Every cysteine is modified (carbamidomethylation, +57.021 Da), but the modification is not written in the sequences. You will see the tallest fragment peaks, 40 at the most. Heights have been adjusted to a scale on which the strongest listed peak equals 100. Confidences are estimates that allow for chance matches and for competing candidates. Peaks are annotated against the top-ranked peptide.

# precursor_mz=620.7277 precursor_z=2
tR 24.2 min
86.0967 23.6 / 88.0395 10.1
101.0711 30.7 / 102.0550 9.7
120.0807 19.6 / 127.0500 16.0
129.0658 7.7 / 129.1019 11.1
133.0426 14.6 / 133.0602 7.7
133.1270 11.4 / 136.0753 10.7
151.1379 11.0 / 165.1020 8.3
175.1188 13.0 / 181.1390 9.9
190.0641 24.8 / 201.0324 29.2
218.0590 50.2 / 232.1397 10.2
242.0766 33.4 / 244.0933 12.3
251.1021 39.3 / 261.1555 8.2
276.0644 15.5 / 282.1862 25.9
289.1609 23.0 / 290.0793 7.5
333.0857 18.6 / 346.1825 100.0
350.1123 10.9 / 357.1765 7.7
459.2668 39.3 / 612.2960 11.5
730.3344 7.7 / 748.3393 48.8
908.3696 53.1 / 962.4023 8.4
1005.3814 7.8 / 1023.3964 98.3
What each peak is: imm L/I at 86.0967, imm D at 88.0395, imm E at 102.0550, imm C(cam) at 133.0426, y1 at 175.1188, a2 at 190.0641, b2 at 218.0590, y2 at 232.1397, int. CD at 276.0644, y3 at 289.1609, int. CE at 290.0793, b3 at 333.0857, y4 at 346.1825, y5 at 459.2668, y7-H2O at 730.3344, y7 at 748.3393, y8 at 908.3696, y9-H2O at 1005.3814, y9 at 1023.3964
ID: GCDCECLGGGR [99%]
Modifications: only the fixed ones | Molecular formula: C44H73N17O19S3 | Calculated mass: 1239.4431 Da | Precursor mass error: -1.8 ppm | Backbone bonds with an ion: 8 of 10 | Protein: 14 kDa phosphohistidine phosphatase (PHPT1, Q9NRX4) | Taxon: Homo sapiens | Residues whose order the peaks leave open: G1-C2, E5-C6

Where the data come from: The material is from Homo sapiens. Sample conditions: strain: HCA2-hTert; material: primary fibroblasts; genotype: ATG5 knockout; treatment: heavy SILAC labeling (13C6 Arg, 13C6 Lys); time: 4 days of labeling; medium: SILAC MEM with 15% dialyzed FBS; setting: confluent quiescent culture; fraction: 1. Fragmentation mode: HCD.